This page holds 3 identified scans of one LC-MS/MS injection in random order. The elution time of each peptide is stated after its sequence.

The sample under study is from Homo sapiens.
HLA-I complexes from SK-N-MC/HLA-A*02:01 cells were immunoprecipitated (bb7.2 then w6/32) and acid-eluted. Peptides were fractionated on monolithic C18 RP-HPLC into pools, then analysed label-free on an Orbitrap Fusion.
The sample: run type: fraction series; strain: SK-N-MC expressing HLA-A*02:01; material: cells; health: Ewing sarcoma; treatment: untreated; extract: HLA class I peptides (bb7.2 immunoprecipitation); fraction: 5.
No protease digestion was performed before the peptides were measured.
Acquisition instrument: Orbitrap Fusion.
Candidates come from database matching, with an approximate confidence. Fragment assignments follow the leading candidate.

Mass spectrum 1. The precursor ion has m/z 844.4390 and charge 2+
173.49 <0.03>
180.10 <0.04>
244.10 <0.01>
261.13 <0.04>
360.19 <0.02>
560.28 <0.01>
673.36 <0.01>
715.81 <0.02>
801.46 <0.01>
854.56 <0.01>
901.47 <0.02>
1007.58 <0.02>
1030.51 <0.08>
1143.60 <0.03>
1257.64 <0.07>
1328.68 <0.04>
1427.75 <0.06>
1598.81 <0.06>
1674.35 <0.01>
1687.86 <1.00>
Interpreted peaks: 560.28 is y5 | 673.36 is y6 +L | 901.47 is y8 +EV | 1030.51 is y9 +E | 1143.60 is y10 +I | 1257.64 is y11 +N | 1328.68 is y12 +A | 1427.75 is y13 +V | 261.13 is b2 +IM(+15.99) | 360.19 is b3 +V | 1598.81 is b14 | 1687.86 is precursor
Rank 1: IM(+15.99)VANIEEVLQRGEA
Reliability: 99%
RT: 82.2 min

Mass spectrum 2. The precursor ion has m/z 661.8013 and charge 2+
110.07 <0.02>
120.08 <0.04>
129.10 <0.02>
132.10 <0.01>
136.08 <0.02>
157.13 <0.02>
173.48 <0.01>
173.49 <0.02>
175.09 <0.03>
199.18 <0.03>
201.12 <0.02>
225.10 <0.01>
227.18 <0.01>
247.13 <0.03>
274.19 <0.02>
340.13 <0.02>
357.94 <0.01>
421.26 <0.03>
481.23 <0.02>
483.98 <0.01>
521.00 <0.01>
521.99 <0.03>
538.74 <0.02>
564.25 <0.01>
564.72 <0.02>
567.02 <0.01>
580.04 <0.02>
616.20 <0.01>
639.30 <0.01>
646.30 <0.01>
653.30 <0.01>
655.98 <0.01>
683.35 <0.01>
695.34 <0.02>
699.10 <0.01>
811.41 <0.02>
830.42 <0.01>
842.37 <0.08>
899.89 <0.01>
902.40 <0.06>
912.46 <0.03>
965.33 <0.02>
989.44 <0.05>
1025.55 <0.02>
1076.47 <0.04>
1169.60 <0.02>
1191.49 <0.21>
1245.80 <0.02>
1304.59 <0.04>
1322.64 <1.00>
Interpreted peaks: 132.10 is y1 +I | 247.13 is y2 +D | 481.23 is y4 +FS | 227.18 is b2 +LI | 695.34 is b6 | 842.37 is b7 +M(+15.99) | 989.44 is b8 +F | 1076.47 is b9 +S | 538.74 is b9^2 | 1191.49 is b10 +D | 199.18 is a2 | 340.13 is internal-SHD | 110.07 is imm. H | 120.08 is imm. F
Rank 1: LISHDEM(+15.99)FSDI
Reliability: 99%
RT: 58.2 min

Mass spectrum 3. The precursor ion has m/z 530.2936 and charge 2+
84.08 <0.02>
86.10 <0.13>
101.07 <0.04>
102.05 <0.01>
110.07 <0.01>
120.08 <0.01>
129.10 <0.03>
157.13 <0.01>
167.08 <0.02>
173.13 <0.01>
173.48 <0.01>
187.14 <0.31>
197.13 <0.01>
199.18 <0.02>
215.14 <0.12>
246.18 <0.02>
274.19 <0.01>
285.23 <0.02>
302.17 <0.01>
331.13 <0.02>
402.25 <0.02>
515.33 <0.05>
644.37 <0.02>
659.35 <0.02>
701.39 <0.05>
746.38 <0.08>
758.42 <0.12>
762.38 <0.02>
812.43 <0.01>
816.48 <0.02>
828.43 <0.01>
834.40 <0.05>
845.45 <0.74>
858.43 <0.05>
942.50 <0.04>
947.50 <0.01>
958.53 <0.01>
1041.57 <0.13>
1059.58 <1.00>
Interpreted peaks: 274.19 is y2 +RV | 402.25 is y3 +Q | 515.33 is y4 +L | 644.37 is y5 +E | 701.39 is y6 +G | 758.42 is y7 +G | 845.45 is y8 +S | 958.53 is y9 +L | 215.14 is b2 +TL | 302.17 is b3 +S | 942.50 is b9 | 828.43 is y8-17 | 197.13 is b2-18 | 187.14 is a2 | 1059.58 is precursor | 331.13 is internal-SGGE | 86.10 is imm. L/I | 101.07 is imm. Q | 102.05 is imm. E
Rank 1: TLSGGELQRV
Reliability: 99%
RT: 42.1 min